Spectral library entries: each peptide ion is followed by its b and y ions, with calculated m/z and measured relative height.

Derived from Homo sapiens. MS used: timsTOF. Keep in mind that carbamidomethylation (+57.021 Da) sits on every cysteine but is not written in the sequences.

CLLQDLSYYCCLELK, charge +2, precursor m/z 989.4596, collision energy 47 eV
274.122	85 <b2>
387.206	47 <b3>
502.324	72 <y4>
515.265	73 <b4>
630.292	62 <b5>
662.354	67 <y5>
743.376	11 <b6>
822.385	48 <y6>
830.408	81 <b7>
985.448	51 <y7>
1148.511	31 <y8>
1235.543	87 <y9>
1348.628	69 <y10>
1463.655	100 <y11>

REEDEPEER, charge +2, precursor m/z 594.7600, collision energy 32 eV
304.162	67 <y2>
415.194	47 <b3>
433.204	39 <y3>
530.221	77 <b4>
530.257	99 <y4>
659.263	100 <b5>
659.299	41 <y5>
774.326	22 <y6>
885.358	10 <b7>
903.369	38 <y7>
1014.401	38 <b8>
1032.412	42 <y8>

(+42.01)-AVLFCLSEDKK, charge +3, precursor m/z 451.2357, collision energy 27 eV
275.208	85 <y2>
390.235	58 <y3>
440.216	72 <y7^2+>
513.750	73 <y8^2+>
519.277	28 <y4>
570.292	100 <y9^2+>
606.309	79 <y5>
619.826	57 <y10^2+>
633.307	70 <b5>
719.393	52 <y6>
879.424	42 <y7>
1026.492	40 <y8>

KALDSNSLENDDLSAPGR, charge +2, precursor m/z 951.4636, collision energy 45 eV
400.230	73 <y4>
428.250	82 <b4>
600.346	81 <y6>
716.357	100 <b7>
944.443	56 <y9>
1073.486	42 <y10>
1273.602	71 <y12>
1474.677	64 <y14>

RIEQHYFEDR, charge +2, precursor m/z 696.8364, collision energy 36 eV
290.146	79 <y2>
399.235	54 <b3>
527.294	98 <b4>
566.257	49 <y4>
664.353	100 <b5>
729.320	31 <y5>
827.416	90 <b6>
974.484	32 <b7>
994.438	48 <y7>
1123.480	18 <y8>
1218.554	24 <b9>

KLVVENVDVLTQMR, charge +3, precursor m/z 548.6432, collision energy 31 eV
306.159	20 <y2>
434.218	29 <y3>
440.323	41 <b4>
535.266	73 <y4>
538.282	32 <y9^2+>
569.366	10 <b5>
648.350	100 <y5>
652.337	13 <y11^2+>
683.409	34 <b6>
747.418	20 <y6>
782.477	15 <b7>
862.445	54 <y7>
897.504	27 <b8>
961.514	10 <y8>
996.572	21 <b9>
1204.599	24 <y10>